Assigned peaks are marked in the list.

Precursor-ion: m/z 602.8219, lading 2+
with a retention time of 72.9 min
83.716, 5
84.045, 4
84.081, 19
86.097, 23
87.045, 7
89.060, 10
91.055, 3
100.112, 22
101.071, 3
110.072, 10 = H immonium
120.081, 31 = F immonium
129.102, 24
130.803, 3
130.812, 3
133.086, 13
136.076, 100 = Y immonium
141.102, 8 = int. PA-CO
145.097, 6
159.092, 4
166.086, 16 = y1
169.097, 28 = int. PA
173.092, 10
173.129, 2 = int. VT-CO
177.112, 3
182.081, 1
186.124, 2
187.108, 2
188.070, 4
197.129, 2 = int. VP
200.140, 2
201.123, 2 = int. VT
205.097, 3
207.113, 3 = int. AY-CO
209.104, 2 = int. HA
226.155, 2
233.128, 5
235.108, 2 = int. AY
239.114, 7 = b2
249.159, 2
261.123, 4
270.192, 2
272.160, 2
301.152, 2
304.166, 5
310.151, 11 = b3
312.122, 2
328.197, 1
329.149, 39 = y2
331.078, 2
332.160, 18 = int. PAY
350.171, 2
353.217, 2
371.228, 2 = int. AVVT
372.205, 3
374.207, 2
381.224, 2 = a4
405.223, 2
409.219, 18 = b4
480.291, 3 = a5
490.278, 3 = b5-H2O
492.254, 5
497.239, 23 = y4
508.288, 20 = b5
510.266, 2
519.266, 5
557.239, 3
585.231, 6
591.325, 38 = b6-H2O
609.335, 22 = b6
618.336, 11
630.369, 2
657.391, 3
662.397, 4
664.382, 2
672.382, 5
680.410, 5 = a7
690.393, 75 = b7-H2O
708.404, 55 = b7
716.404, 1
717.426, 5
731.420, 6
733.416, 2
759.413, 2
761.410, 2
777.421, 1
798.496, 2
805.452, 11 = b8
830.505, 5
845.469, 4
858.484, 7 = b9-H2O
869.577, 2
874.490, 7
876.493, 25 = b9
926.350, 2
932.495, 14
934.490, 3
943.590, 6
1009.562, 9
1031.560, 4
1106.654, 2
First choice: THAVVTVPAYF (very high, 99%)
Elemental formula: C58H85N13O15 | Theoretical neutral mass: 1203.6288 Da | Mass error: +0.4 ppm | Bonds covered: 9 of 10 | Residues whose order the peaks leave open: T1-H2

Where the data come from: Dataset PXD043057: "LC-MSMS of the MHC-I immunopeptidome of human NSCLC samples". The sample was prepared from Homo sapiens. Conditions of this sample: material: lung tumor tissue; clinical group: non-small cell lung carcinoma; extract: MHC class I immunoprecipitation (W6/32), eluted peptides. No enzymatic digestion preceded the measurement of these peptides. Spectra from orbitrap.